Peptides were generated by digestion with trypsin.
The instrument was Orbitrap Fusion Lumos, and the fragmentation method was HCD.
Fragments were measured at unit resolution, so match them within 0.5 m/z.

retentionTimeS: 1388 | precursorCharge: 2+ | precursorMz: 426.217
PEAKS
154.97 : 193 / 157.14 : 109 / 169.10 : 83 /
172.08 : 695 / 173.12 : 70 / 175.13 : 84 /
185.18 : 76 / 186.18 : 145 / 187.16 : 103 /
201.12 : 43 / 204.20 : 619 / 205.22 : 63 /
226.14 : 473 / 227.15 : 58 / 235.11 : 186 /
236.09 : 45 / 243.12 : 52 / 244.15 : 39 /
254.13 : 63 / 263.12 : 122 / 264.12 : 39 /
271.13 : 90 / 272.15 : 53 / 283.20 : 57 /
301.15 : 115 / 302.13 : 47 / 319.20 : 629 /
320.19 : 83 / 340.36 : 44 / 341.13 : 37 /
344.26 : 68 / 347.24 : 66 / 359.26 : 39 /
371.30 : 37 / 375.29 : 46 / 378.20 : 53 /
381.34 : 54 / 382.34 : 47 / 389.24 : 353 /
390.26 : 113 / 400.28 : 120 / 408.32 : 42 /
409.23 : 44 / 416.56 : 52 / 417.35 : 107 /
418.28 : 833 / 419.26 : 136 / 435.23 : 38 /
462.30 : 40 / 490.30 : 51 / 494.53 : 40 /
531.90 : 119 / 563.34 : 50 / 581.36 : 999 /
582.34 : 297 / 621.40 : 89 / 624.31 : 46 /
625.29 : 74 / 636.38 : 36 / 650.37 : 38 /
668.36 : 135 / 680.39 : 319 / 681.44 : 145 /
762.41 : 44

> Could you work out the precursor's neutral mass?
850.419 Da, the result of (m/z minus 1.00728) times 2.

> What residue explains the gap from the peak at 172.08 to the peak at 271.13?
A gap of 99.05 fits valine (V), residue mass 99.07.

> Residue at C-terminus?
The residue is lysine (K).

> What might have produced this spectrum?
GNVYVDGK
Assignment confidence: almost certain, 99%
Lower-ranked matches: none in contention

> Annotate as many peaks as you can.
154.97 (b2-17) | 172.08 (b2) | 186.18 (y2-18) | 204.20 (y2) | 243.12 (a3) | 254.13 (b3-17) | 271.13 (b3) | 301.15 (y3-18) | 319.20 (y3) | 400.28 (y4-18) | 417.35 (parent-18^2) | 418.28 (y4) | 419.26 (y4 iso1) | 563.34 (y5-18) | 581.36 (y5) | 582.34 (y5 iso1) | 680.39 (y6) | 681.44 (y6 iso1)